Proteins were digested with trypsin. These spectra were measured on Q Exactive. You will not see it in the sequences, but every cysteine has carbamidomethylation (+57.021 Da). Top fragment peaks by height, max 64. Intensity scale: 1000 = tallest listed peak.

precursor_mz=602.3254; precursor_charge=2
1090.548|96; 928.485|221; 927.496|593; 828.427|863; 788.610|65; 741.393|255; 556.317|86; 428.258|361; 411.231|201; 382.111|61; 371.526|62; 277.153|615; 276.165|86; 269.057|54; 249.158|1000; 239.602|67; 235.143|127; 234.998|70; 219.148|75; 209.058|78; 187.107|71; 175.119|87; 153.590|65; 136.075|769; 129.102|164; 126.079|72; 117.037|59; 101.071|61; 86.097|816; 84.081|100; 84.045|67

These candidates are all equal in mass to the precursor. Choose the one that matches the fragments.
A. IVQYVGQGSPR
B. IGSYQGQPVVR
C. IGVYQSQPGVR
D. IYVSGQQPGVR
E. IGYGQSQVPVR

Answer: D

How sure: 99%
Fragment annotation: 84.045 (Q-NH3 immonium), 86.097 (L/I immonium), 101.071 (Q immonium), 136.075 (Y immonium), 175.119 (y_1), 187.107 (VS internal), 249.158 (a_2), 277.153 (b_2), 411.231 (y_4-NH3), 428.258 (y_4), 556.317 (y_5), 741.393 (y_7), 828.427 (y_8), 927.496 (y_9), 1090.548 (y_10)